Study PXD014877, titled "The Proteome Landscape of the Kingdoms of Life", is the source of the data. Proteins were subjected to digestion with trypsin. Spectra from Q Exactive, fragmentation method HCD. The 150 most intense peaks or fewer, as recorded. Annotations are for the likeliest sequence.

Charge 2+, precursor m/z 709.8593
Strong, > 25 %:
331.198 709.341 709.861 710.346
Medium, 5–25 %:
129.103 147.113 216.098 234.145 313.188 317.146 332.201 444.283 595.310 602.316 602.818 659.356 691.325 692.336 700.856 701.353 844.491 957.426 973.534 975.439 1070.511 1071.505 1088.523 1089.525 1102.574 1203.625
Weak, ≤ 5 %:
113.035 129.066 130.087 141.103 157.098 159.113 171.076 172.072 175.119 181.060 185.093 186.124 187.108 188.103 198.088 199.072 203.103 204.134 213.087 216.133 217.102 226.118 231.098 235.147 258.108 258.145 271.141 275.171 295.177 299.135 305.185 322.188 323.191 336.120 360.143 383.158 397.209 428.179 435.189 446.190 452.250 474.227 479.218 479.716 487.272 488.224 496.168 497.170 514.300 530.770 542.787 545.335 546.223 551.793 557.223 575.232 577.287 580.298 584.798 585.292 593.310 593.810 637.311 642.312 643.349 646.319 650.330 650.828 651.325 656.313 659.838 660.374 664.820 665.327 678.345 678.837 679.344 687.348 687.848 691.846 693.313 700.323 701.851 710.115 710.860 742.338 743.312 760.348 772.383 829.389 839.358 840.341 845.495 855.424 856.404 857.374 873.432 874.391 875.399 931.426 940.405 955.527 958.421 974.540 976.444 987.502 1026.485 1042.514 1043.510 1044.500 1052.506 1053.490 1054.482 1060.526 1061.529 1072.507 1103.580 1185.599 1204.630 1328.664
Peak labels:
- y1-H2O, 129.10
- y1-NH3, 130.09
- y1, 147.11
- int PS-CO, 157.10
- int PS, 185.09
- a2, 188.10
- b2-H2O, 198.09
- b2-NH3, 199.07
- int TE-CO, 203.10
- int TE-H2O, 213.09
- b2, 216.10
- y2-H2O, 216.13
- b2 13C, 217.10
- int TE, 231.10
- y2, 234.15
- y2 13C, 235.15
- b3-H2O, 299.14
- y3-H2O, 313.19
- b3, 317.15
- y3, 331.20
- y3 13C, 332.20
- int TEE, 360.14
- b4-H2O, 428.18
- y4, 444.28
- b4, 446.19
- b8-H2O++, 479.22
- b8-NH3++, 479.72
- y8++, 487.27
- b8++, 488.22
- int K[Carbamidomethyl]NTL, 514.30
- y9-H2O++, 542.79
- y5, 545.34
- y9++, 551.79
- b5-H2O, 557.22
- b5, 575.23
- y10-H2O++, 593.31
- y10-H2O++ 13C, 593.81
- y10++, 602.32
- y10++ 13C, 602.82
- y11-H2O++, 650.33
- y11-H2O++ 13C, 650.83
- y11-H2O++ 13C2, 651.33
- precursor-H2O++, 700.86
- precursor-NH3++, 701.35
- precursor-NH3++ 13C, 701.85
- precursor++, 709.86
- b6-H2O, 742.34
- b6, 760.35
- y7, 844.49
- y7 13C, 845.50
- b7, 874.39
- b7 13C, 875.40
- y8-H2O, 955.53
- b8-H2O, 957.43
- b8-H2O 13C, 958.42
- y8, 973.53
- y8 13C, 974.54
- b8, 975.44
- b8 13C, 976.44
- a9, 1060.53
- a9 13C, 1061.53
- b9-H2O, 1070.51
- b9-H2O 13C, 1071.51
- b9-H2O 13C2, 1072.51
- b9, 1088.52
- b9 13C, 1089.53
- y9, 1102.57
- y9 13C, 1103.58
- y10, 1203.63
- y10 13C, 1204.63
Assignment: TNTEEK[Carbamidomethyl]NTLPSK, 0.90
Mods: carbamidomethylation on K6; Molecular formula: C58H99N17O24; Mass error: -0.6 ppm; Cleavages seen: 10 of 11; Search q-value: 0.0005; Observed mass: 1417.704 Da; Stretches of unproven order: T1-N2